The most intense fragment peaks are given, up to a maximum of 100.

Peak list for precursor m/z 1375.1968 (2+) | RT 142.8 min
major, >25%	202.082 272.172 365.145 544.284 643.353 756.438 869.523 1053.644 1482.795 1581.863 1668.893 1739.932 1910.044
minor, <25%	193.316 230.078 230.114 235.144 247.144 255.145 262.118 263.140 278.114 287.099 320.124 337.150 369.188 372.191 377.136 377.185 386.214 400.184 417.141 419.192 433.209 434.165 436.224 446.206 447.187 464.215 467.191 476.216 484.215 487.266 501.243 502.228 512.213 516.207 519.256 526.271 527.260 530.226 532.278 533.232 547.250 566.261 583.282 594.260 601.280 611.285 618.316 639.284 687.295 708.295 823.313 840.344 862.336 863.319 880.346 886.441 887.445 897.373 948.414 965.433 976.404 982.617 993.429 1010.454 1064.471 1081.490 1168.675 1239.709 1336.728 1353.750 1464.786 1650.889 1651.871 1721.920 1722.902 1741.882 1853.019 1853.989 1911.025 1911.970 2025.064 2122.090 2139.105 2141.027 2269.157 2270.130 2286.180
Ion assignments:
202.082: b2
230.078: int. ND
235.144: int. YV-CO
247.144: int. VF
255.145: y2-NH3
262.118: int. FN
263.140: int. YV
272.172: y2
278.114: int. NY
287.099: int. NDG
337.150: a3
365.145: b3
369.188: y3-NH3
372.191: int. VGTN
377.185: int. NYV
386.214: y3
400.184: int. NDGI
434.165: int. FNDG
446.206: b4-H2O
447.187: b4-NH3
464.215: b4
476.216: int. VFND
487.266: y4
526.271: y5-H2O
527.260: y5-NH3
544.284: y5
594.260: b5-NH3
611.285: b5
643.353: y6
708.295: b6-NH3
756.438: y7
869.523: y8
880.346: b8-NH3
897.373: b8
993.429: b9-NH3
1010.454: b9
1053.644: y10
1064.471: b10-NH3
1081.490: b10
1168.675: y11
1239.709: y12
1336.728: y13-NH3
1353.750: y13
1464.786: y14-H2O
1482.795: y14
1581.863: y15
1650.889: y16-H2O
1651.871: y16-NH3
1668.893: y16
1721.920: y17-H2O
1722.902: y17-NH3
1739.932: y17
1853.019: y18
1910.044: y19
2025.064: y20
2122.090: y21-NH3
2139.105: y21
2269.157: y22-NH3
2286.180: y22
Peptide matches:
1. SNYVFNDGIASVENADAILLVGTNPR 0.99
Modifications: none; Theoretical neutral mass: 2748.3719 Da; Share of listed intensity explained: 84%; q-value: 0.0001; Protein: NADH-ubiquinone oxidoreductase 75 kDa subunit, mitochondrial (nuo-5, Q9N4Y8); Location: 387-412; Taxon: Caenorhabditis elegans; Precursor neutral mass: 2748.379 Da

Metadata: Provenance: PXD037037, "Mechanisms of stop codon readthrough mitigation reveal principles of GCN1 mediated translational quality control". The study covers Caenorhabditis elegans and Homo sapiens. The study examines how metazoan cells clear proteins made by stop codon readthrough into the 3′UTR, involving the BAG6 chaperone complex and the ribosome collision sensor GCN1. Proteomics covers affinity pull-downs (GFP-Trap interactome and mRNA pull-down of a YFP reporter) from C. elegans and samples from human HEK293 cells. Protein cleavage by trypsin. How were the spectra acquired? On Q Exactive HF, using HCD.